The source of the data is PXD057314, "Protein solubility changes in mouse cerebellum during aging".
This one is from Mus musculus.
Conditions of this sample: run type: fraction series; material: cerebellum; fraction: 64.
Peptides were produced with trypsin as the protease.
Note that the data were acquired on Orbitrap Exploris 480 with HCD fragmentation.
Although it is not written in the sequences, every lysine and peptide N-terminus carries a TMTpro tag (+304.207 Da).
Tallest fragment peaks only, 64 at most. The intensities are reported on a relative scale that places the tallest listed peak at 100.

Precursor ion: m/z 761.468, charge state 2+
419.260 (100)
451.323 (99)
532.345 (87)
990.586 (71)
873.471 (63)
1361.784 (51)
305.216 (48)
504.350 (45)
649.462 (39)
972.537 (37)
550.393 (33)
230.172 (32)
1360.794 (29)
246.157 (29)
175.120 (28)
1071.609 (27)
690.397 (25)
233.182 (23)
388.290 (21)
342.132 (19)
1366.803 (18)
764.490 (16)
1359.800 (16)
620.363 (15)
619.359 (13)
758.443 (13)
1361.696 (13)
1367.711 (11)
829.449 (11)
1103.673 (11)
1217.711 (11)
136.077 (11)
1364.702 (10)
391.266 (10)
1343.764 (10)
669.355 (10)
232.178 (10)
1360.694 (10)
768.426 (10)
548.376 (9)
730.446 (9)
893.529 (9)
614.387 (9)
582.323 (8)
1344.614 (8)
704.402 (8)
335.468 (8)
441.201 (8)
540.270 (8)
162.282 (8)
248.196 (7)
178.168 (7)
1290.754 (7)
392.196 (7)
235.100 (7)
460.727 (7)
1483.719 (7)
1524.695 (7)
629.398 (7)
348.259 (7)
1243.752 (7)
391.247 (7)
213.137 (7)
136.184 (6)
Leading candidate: NLPEDVVK
Confidence in the match: 99%
Matched intensity: 57% | Backbone bonds with an ion: 7 of 7 | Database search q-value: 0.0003 | Precursor neutral mass: 1520.921 Da
Ions assigned:
* 305.22 = cleaved tag
* 342.13 = internal-PED
* 391.27 = a1
* 419.26 = b1
* 441.20 = internal-PEDV
* 451.32 = y1
* 504.35 = a2
* 532.35 = b2
* 540.27 = internal-PEDVV
* 550.39 = y2
* 629.40 = b3
* 649.46 = y3
* 730.45 = a4
* 758.44 = b4
* 764.49 = y4
* 873.47 = b5
* 893.53 = y5
* 972.54 = b6
* 990.59 = y6
* 1071.61 = b7
* 1103.67 = y7